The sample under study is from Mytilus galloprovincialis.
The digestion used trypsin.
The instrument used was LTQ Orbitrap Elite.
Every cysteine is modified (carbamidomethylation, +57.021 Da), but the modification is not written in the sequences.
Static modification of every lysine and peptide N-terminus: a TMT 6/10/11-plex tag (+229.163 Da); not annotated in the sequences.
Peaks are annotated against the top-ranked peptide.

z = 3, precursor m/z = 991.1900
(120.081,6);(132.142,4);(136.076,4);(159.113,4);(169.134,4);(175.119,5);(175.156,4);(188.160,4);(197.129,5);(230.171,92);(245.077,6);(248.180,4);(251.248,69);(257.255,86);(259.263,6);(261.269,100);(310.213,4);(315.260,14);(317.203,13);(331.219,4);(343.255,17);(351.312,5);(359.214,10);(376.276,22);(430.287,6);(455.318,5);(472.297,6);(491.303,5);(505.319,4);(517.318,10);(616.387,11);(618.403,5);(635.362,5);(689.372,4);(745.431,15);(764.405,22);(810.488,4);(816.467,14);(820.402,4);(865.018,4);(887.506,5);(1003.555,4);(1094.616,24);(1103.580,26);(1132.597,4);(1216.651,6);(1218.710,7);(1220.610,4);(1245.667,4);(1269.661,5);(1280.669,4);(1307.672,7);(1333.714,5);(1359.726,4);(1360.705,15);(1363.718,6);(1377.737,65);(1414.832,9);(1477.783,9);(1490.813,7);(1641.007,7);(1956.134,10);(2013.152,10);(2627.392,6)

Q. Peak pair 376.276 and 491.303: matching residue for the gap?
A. Difference 115.027, in line with aspartate (D) (residue mass 115.027).

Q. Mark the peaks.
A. 376.276 is y1+ +K, 491.303 is y2+ +D, 1477.783 is y9+, 317.203 is b1+ +S, 430.287 is b2+ +I, 517.318 is b3+ +S, 616.387 is b4+ +V, 745.431 is b5+ +E, 816.467 is b6+ +A, 887.506 is b7+ +A, 1103.580 is b9+ +TD, 120.081 is imm(F), 230.171 is cleaved tag

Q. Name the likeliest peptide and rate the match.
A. SISVEAATDIFMGLDDNKDDK (0.99)

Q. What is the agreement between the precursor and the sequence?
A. That is an error of +0.6 ppm, since the calculated m/z is 991.1894.